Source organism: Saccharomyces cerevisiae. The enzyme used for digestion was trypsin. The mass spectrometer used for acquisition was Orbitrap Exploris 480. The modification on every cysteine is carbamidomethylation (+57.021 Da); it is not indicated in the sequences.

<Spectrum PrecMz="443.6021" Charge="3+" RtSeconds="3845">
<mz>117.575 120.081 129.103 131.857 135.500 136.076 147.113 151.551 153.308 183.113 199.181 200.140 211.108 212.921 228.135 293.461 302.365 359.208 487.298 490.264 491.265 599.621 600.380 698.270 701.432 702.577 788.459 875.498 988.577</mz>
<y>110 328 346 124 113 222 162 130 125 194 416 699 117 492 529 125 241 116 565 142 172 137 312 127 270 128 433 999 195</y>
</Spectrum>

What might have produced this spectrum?
#1 ILNLSSTISRPK (good)
#2 INLLSSTISRPK (speculative)

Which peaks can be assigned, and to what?
| m/z | ion |
|---|---|
| 129.103 | y1-18 |
| 147.113 | y1 |
| 199.181 | a2 |
| 200.140 | int LN-28 |
| 228.135 | int LN |
| 487.298 | y4 |
| 600.380 | y5 |
| 701.432 | y6 |
| 788.459 | y7 |
| 875.498 | y8 |
| 988.577 | y9 |

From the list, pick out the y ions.
y1, y4, y5, y6, y7, y8 and y9.

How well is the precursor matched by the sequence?
The mass error is +1.6 ppm, as the calculated m/z is 443.6014.

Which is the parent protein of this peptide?
Inhibitory regulator protein BUD2/CLA2 (BUD2, P33314), residues 764 to 775.

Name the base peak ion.
The signal at m/z 875.498 is annotated y8: the last 8 residues (SSTISRPK), charge 1+.